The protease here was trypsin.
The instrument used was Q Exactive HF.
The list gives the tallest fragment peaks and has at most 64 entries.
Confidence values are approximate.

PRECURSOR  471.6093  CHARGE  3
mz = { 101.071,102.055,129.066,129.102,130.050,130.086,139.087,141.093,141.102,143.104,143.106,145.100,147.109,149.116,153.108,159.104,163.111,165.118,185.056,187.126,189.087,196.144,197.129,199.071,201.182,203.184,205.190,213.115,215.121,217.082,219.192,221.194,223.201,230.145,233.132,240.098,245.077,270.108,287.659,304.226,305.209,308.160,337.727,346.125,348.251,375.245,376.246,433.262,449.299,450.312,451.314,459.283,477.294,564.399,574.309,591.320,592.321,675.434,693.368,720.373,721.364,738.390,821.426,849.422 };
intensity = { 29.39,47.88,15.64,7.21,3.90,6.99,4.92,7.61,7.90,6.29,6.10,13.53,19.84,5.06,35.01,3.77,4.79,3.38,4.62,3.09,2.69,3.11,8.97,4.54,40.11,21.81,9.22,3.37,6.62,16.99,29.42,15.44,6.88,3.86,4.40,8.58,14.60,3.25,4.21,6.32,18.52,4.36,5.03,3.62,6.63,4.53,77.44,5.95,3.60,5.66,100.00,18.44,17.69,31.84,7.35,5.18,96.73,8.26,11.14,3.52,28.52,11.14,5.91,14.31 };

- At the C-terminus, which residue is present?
  K = lysine.

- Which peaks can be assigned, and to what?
  451.314 is y1; 564.399 is y2; 376.246 is b1; 477.294 is b2; 592.321 is b3; 721.364 is b4; 849.422 is b5; 675.434 is y3-NH3; 459.283 is b2-H2O; 574.309 is b3-H2O; 348.251 is a1; 449.299 is a2; 693.368 is a4; 821.426 is a5; 189.087 is TD-CO internal; 199.071 is TD-H2O internal; 217.082 is TD internal; 245.077 is DE internal; 346.125 is TDE internal; 101.071 is imm. Q; 102.055 is imm. E; 305.209 is whole tag

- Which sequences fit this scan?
  #1 (+304.21)-ATDEQLK(+304.21) 99%